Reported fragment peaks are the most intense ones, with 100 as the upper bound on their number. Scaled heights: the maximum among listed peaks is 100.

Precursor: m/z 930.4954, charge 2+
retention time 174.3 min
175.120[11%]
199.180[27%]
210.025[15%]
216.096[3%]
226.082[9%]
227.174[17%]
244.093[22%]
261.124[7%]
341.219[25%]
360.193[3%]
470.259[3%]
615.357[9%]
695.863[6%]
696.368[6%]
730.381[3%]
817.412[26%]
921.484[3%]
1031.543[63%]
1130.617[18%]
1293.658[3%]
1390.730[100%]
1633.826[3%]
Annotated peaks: 175.120 [y1]; 199.180 [a2]; 216.096 [int(NE-CO)]; 226.082 [int(NE-H2O)]; 227.174 [b2]; 244.093 [int(NE)]; 261.124 [int(PY)]; 341.219 [b3]; 360.193 [int(PYV)]; 470.259 [b4]; 615.357 [y5]; 695.863 [y12 2+]; 696.368 [y12 2+ iso1]; 730.381 [b6]; 817.412 [y7]; 921.484 [precursor-H2O 2+]; 1031.543 [y9]; 1130.617 [b10]; 1293.658 [y11]; 1390.730 [y12]; 1633.826 [y14]
Sequence: LINEPYVTISDNLNVR (confidence 0.99)
Mods: none
Molecular formula: C82H134N22O27
Theoretical neutral mass: 1858.9789 Da
Precursor error: -1.4 ppm
Intensity explained: 96%
Backbone bonds with an ion: 10 of 15
Protein match: SH3b domain-containing protein (PP_1245, Q88NG4)
Residues: 153-168
Organism: Pseudomonas putida

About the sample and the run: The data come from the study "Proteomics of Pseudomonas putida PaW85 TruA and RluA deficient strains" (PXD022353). The sample analysed here came from Pseudomonas putida KT2440. The peptides come from proteins digested with trypsin. Note that the instrument was LTQ Orbitrap XL.